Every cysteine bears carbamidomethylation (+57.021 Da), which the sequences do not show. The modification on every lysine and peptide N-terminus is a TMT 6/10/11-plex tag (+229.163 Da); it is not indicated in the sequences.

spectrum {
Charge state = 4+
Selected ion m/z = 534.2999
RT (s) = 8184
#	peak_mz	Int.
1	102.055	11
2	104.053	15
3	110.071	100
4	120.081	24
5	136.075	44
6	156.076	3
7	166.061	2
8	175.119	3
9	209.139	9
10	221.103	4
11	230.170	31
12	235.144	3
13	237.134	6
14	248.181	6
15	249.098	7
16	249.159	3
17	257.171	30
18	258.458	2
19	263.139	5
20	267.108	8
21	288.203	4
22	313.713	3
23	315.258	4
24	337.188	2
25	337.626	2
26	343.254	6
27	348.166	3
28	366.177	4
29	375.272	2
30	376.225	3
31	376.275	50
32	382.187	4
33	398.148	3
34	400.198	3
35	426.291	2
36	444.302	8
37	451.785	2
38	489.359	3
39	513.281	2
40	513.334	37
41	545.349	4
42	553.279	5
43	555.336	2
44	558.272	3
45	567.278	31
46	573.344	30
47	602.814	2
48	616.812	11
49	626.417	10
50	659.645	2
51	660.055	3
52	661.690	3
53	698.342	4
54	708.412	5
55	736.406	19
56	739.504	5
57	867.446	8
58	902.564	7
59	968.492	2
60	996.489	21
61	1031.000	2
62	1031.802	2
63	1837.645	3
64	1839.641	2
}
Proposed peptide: ITEYMEHVYLIHK, 99%
PTMs: only the fixed ones
Precursor error: +0.3 ppm
Intensity explained: 86%
Cleavages seen: 12 of 12
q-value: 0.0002
Residues the ladder does not order: none
Peak annotations: {"imm. H": 110.071, "y1": 376.275, "imm. Y": 136.075, "y2": 513.334, "cleaved tag": 230.170, "b7^2": 567.278, "b3": 573.344, "y2^2": 257.171, "b6": 996.489, "b4": 736.406, "imm. M": 104.053, "b8^2": 616.812, "imm. E": 102.055, "y3": 626.417, "int(HV-CO)": 209.139, "b5": 867.446, "int(EH)": 267.108, "b2": 444.302, "y5": 902.564, "int(EH-H2O)": 249.098, "b1": 343.254, "int(HV)": 237.134, "int(VY)": 263.139, "a4": 708.412, "y4": 739.504, "int(EHV)": 366.177, "a3": 545.349, "b9^2": 698.342, "a1": 315.258, "int(VYL)": 376.225, "int(VY-CO)": 235.144, "b7-H2O^2": 558.272, "int(EHV-H2O)": 348.166, "int(HVY)": 400.198, "int(MEH)": 398.148, "y3^2": 313.713, "int(HVYL)": 513.281, "a6": 968.492, "b2-H2O": 426.291, "y5^2": 451.785, "b3-H2O": 555.336}

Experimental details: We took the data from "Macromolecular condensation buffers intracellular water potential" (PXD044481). The biological material was derived from Mus musculus. Experimental condition: material: primary lung fibroblasts; tmt channels: control, hypoosmotic, hyperosmotic, low temperature, high temperature (duplicates) mixed in one run. Protease used: trypsin. These are HCD spectra acquired on Q Exactive.